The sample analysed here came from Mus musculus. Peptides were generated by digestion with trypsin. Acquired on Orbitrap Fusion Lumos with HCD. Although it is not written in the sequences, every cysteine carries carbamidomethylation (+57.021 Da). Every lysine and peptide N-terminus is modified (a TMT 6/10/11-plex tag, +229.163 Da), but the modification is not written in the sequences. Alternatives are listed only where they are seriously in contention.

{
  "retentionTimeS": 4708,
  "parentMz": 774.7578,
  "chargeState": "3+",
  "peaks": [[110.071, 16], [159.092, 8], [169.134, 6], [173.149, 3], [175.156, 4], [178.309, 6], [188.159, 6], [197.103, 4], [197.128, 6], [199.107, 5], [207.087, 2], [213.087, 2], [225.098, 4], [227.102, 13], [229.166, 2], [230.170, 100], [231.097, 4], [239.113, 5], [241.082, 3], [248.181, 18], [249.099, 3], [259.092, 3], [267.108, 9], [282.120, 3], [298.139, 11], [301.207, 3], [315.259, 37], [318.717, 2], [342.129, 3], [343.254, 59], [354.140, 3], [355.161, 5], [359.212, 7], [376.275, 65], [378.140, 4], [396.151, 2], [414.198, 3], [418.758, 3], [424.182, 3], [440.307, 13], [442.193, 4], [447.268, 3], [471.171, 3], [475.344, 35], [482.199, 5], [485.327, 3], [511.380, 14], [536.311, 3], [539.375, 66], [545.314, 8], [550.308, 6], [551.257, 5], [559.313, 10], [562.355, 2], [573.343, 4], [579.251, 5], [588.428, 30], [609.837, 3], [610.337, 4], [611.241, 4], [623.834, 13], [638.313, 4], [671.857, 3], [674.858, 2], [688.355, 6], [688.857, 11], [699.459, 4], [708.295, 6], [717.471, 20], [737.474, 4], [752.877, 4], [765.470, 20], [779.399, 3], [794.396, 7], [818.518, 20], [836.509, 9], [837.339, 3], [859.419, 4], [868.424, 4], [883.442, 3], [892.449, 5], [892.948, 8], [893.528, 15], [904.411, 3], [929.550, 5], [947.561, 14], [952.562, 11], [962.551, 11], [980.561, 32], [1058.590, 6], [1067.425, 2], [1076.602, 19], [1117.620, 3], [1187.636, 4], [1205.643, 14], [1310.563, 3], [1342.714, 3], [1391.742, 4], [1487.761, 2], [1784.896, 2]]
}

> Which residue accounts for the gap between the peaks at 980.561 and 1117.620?
The difference is 137.059, which corresponds to histidine (H), residue mass 137.059.

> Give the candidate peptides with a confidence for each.
LPVPEAGSHEEETELVK
Confidence: 0.99

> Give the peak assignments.
376.275 = y1 +K | 475.344 = y2 +V | 588.428 = y3 +L | 717.471 = y4 +E | 818.518 = y5 +T | 947.561 = y6 +E | 1076.602 = y7 +E | 1205.643 = y8 +E | 1342.714 = y9 +H | 671.857 = y9²⁺ | 779.399 = y12²⁺ +AGS | 892.449 = y14²⁺ +PE | 343.254 = b1 +L | 440.307 = b2 +P | 539.375 = b3 +V | 765.470 = b5 +PE | 836.509 = b6 +A | 893.528 = b7 +G | 980.561 = b8 +S | 1117.620 = b9 +H | 559.313 = b9²⁺ | 623.834 = b10²⁺ +E | 688.355 = b11²⁺ +E | 752.877 = b12²⁺ +E | 699.459 = y4-H2O | 929.550 = y6-H2O | 1058.590 = y7-H2O | 1187.636 = y8-H2O | 883.442 = y14-H2O²⁺ | 962.551 = b8-H2O | 550.308 = b9-H2O²⁺ | 794.396 = b13-H2O²⁺ | 315.259 = a1 | 511.380 = a3 | 737.474 = a5 | 952.562 = a8 | 169.134 = PV-CO internal | 197.103 = SH-CO internal | 197.128 = PV internal | 199.107 = PE-CO internal | 207.087 = SH-H2O internal | 213.087 = ET-H2O internal | 225.098 = SH internal | 227.102 = PE internal | 231.097 = ET internal | 239.113 = HE-CO internal | 241.082 = EE-H2O internal | 249.099 = HE-H2O internal | 259.092 = EE internal | 267.108 = HE internal | 282.120 = GSH internal | 298.139 = PEA internal | 354.140 = SHE internal | 355.161 = PEAG internal | 378.140 = HEE-H2O internal | 396.151 = HEE internal | 442.193 = PEAGS internal | 579.251 = PEAGSH internal | 110.071 = imm H | 230.170 = intact tag | 892.948 = y14²⁺+i

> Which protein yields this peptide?
Torsin-1A-interacting protein 2 (Tor1aip2, Q8BYU6), residues 213 to 229.

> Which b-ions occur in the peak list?
b1, b2, b3, b5, b6, b7, b8, b9, b10, b11 and b12.

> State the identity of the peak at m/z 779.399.
m/z 779.399: y12²⁺, the last 12 residues (AGSHEEETELVK), charge 2+.

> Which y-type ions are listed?
y1, y2, y3, y4, y5, y6, y7, y8, y9, y12 and y14.